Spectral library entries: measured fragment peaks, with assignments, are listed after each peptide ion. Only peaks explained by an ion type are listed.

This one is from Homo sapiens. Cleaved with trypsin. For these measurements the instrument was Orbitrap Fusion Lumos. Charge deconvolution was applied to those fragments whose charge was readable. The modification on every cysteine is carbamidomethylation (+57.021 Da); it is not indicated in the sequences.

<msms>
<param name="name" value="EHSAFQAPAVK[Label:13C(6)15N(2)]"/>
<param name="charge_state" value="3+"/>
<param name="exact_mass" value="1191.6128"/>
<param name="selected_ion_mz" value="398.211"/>
<mz_values>110.071 120.081 137.116 155.127 211.646 240.134 249.098 254.196 267.109 268.166 325.233 336.131 354.141 355.198 407.168 422.286 425.178 493.323 544.252 554.237 572.247 604.356 621.382 700.305</mz_values>
<intensity_values>8 82 34 27 36 7 9 28 20 37 17 15 12 8 34 100 36 37 36 11 41 17 7 17</intensity_values>
<assignment>"immonium H" "immonium F" "y(1)-H2O" "y(1)" "y(4)^2" "int APA" "b(2)-H2O" "y(2)" "b(2)" "int PAV" "y(3)" "b(3)-H2O" "b(3)" "y(10)^3" "b(4)-H2O" "y(4)" "b(4)" "y(5)" "a(5)" "b(5)-H2O" "b(5)" "y(6)-NH3" "y(6)" "b(6)"</assignment>
</msms>
Match confidence: almost certain, 99%

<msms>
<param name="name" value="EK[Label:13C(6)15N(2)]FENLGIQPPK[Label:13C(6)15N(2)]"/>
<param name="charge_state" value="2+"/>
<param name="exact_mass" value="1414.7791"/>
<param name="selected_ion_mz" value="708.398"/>
<mz_values>120.081 137.116 155.127 248.147 252.178 266.159 349.231 413.227 460.265 643.871 647.394 874.522 1003.556 1049.552 1067.560 1150.626</mz_values>
<intensity_values>9 52 10 41 16 12 100 13 11 12 25 22 36 8 27 84</intensity_values>
<assignment>"immonium F" "y(1)-H2O" "y(1)" "b(2)-H2O" "y(2)" "b(2)" "y(3)" "b(3)" "y(4)-NH3" "y(11)^2" "y(6)" "y(8)" "y(9)" "b(9)-H2O" "b(9)" "y(10)"</assignment>
</msms>
Match confidence: almost certain, 99%

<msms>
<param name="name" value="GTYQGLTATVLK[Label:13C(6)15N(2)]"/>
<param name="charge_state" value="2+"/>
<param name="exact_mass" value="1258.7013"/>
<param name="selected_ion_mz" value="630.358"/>
<mz_values>131.081 136.076 137.116 155.127 159.076 215.139 268.211 292.129 299.172 304.129 367.279 432.186 468.327 469.792 490.194 539.364 621.354 640.412 753.497 774.386 810.518 920.565 921.551 938.576 1084.615 1101.640</mz_values>
<intensity_values>3 40 5 5 3 2 7 21 2 15 3 2 7 3 2 8 3 24 13 3 100 12 20 32 7 15</intensity_values>
<assignment>"a(2)" "immonium Y" "y(1)-H2O" "y(1)" "b(2)" "int LT" "y(2)" "int YQ" "int QGL" "b(3)-H2O" "y(3)" "b(4)-H2O" "y(4)" "y(9)^2" "b(5)-NH3" "y(5)" "precursor-H2O^2" "y(6)" "y(7)" "b(8)-H2O" "y(8)" "y(9)-H2O" "y(9)-NH3" "y(9)" "y(10)-NH3" "y(10)"</assignment>
</msms>
Match confidence: almost certain, 99%